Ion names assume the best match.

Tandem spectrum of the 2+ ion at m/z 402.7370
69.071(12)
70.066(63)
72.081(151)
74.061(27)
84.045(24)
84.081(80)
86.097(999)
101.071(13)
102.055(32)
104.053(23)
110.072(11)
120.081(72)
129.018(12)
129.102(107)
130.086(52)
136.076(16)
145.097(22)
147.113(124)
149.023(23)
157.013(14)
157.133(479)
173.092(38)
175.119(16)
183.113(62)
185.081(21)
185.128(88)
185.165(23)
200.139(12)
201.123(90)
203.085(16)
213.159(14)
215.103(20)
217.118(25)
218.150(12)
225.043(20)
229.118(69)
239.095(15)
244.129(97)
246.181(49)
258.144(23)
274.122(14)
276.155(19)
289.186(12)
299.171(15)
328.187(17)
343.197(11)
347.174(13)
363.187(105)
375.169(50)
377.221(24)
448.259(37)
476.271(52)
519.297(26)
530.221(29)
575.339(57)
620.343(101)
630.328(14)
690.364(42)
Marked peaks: 147.113 = y1; 246.181 = y2; 377.221 = y3; 448.259 = y4; 519.297 = y5; 620.343 = y6; 185.128 = b2; 129.102 = y1-H2O; 130.086 = y1-NH3; 157.133 = a2; 145.097 = int TA-CO; 173.092 = int TA; 203.085 = int AM; 244.129 = int TAA; 274.122 = int AAM; 375.169 = int TAAM; 72.081 = V immonium; 74.061 = T immonium; 84.081 = K-NH3 immonium; 86.097 = L/I immonium; 104.053 = M immonium
Rank 1: AITAAMVK
Conf.: 99%
Monoisotopic mass: 803.4575 Da; Matched intensity: 70%; Cleavages seen: 6 of 7; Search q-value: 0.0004; Neutral mass: 803.459 Da

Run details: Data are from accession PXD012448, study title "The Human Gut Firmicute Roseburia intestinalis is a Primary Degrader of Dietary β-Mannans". Sample origin: Roseburia intestinalis L1-82. Experimental condition: strain: L1-82; genome: PRJNA30005; medium: YCFA with 0.5% acetylated galactoglucomannan; time: mid-exponential phase. Cleaved with trypsin. Instrument used: Q Exactive. Fragmentation used: HCD.